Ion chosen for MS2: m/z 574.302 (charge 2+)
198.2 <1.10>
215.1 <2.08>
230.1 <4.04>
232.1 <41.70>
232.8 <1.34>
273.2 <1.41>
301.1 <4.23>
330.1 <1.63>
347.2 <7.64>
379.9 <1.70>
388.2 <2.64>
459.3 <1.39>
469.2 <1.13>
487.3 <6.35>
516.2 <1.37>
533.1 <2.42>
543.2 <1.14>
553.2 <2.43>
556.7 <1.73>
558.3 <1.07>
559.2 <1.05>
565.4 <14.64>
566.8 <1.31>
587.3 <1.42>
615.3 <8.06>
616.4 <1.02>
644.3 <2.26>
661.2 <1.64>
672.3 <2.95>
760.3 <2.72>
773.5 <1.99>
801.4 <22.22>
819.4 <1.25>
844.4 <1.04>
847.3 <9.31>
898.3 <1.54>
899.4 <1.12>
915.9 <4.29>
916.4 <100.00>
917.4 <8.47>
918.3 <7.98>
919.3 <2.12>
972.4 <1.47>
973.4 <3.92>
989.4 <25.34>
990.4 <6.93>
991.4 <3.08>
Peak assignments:
y2+	232.1
y3+	347.2
y5+	533.1
y7+	760.3
y8+	847.3
b1+	301.1
b2+	388.2
b3+	487.3
b4+	615.3
b5+	672.3
b6+	801.4
b7+	916.4
b8+	973.4
y2-NH3+	215.1
parent-H2O++	565.4
b4+ isotope	616.4
b7+ isotope	917.4
Best match: (tmt)-ASVQGEDGR
Reliability: very strong, 99%
Modified residues: a TMT 6/10/11-plex tag on the N-terminus | Calculated monoisotopic mass: 1146.5832 Da | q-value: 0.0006 | From protein: Proline--tRNA ligase (proS, Q8X8W2) | Protein's organism: Escherichia coli

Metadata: Species: Escherichia coli. Conditions of this sample: strain: DH5-alpha; material: cell lysate digest; medium: LB broth. The digesting enzyme was trypsin. Mass spectrometer Orbitrap Fusion, fragmentation CID. Low-resolution MS/MS; allow 0.5 m/z on fragment masses.